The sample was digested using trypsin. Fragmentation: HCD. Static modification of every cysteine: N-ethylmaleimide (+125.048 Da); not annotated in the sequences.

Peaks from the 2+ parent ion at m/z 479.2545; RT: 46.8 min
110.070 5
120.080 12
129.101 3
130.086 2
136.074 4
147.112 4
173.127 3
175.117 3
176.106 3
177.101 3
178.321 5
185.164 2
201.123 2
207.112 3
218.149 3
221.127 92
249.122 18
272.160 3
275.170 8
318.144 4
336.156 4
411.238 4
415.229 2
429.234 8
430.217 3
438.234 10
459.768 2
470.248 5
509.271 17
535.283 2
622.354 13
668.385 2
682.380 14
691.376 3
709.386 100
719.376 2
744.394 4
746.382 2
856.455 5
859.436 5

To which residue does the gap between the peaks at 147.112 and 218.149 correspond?
The spacing of 71.037 matches alanine (A), whose residue mass is 71.037.

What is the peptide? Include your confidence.
TFSLAYGAK (high)

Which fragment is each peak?
y1 +K (147.11), y2 +A (218.15), y3 +G (275.17), y4 +Y (438.23), y5 +A (509.27), y6 +L (622.35), y7 +S (709.39), y8 +F (856.46), b2 +TF (249.12), b3 +S (336.16), y1-H2O (129.10), y1-NH3 (130.09), y2-NH3 (201.12), y7-H2O (691.38), b3-H2O (318.14), a2 (221.13), precursor-H2O^2+ (470.25), internal SLA (272.16), imm F (120.08), imm Y (136.07)